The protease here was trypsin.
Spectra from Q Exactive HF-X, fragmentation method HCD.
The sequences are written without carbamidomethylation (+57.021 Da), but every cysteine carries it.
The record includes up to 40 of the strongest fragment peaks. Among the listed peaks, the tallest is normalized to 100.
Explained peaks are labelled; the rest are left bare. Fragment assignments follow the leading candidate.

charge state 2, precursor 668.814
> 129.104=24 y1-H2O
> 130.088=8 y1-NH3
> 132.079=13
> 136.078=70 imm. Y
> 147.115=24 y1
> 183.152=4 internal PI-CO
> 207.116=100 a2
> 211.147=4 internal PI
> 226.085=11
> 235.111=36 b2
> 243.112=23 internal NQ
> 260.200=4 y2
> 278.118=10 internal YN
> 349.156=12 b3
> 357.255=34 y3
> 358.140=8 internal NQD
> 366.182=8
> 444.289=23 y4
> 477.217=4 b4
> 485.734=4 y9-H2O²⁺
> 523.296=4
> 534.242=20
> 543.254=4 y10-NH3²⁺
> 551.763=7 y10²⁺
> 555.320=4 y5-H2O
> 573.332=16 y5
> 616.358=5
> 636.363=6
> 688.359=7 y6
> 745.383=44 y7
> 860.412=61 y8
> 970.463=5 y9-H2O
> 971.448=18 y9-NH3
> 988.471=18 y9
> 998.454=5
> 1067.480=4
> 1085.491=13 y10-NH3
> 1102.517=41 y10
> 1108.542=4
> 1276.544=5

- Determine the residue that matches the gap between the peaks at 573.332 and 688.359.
  Observed 115.027, residue mass 115.027, matched to aspartate (D).

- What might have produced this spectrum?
  AYNQDGDESPIK 0.99

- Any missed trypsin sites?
  No, none.

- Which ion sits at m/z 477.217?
  m/z 477.217 is assigned as b4, that is, the first 4 residues (AYNQ), charge 1+.

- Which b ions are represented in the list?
  b2, b3 and b4.

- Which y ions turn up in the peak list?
  y1, y2, y3, y4, y5, y6, y7, y8, y9 and y10.